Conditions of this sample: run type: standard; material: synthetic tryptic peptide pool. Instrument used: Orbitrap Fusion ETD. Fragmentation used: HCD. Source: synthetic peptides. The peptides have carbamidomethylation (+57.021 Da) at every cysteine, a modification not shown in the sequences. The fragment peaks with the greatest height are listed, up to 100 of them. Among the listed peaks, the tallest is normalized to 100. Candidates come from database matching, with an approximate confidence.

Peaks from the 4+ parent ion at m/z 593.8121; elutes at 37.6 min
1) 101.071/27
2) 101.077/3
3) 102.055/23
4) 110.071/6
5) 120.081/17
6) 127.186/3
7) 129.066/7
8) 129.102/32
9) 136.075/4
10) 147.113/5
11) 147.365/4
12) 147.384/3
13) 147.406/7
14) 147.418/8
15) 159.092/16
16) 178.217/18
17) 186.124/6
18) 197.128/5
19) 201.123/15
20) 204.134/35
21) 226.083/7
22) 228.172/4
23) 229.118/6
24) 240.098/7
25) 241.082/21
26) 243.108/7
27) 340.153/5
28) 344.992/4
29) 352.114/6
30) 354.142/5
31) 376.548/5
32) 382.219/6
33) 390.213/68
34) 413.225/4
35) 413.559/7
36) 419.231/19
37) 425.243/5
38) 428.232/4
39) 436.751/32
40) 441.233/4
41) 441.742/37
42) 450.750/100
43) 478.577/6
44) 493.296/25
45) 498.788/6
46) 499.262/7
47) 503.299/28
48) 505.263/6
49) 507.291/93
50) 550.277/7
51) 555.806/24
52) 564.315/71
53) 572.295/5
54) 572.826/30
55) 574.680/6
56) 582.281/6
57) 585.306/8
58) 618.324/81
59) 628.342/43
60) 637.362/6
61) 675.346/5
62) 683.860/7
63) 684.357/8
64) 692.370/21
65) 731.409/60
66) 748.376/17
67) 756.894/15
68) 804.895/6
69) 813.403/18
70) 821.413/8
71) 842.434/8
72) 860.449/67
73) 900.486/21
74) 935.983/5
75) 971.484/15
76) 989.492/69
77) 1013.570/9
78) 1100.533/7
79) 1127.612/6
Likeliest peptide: KVFTHSSLLNQQEEIDIWGK
Posterior probability: 99%
Bonds covered: 13 of 19
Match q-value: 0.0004
Precursor neutral mass: 2371.219 Da
Ions assigned: 101.071 -> immonium Q; 102.055 -> immonium E; 110.071 -> immonium H; 120.081 -> immonium F; 129.102 -> y_1-18; 147.113 -> y_1; 159.092 -> immonium W; 186.124 -> y_2-18; 201.123 -> internal SL; 204.134 -> y_2; 228.172 -> b_2; 229.118 -> internal ID; 243.108 -> internal NQ; 376.548 -> b_10^3; 390.213 -> y_3; 419.231 -> b_11^3; 441.742 -> b_8-18^2; 450.750 -> b_8^2; 503.299 -> y_4; 507.291 -> b_9^2; 550.277 -> y_9-18^2; 555.806 -> b_10-17^2; 564.315 -> b_10^2; 618.324 -> y_5; 628.342 -> b_11^2; 683.860 -> b_12-17^2; 684.357 -> b_12-17^2 13C; 692.370 -> b_12^2; 731.409 -> y_6; 748.376 -> b_13-17^2; 756.894 -> b_13^2; 821.413 -> b_14^2; 842.434 -> y_7-18; 860.449 -> y_7; 900.486 -> b_8; 971.484 -> y_8-18; 989.492 -> y_8; 1013.570 -> b_9; 1100.533 -> y_9-17; 1127.612 -> b_10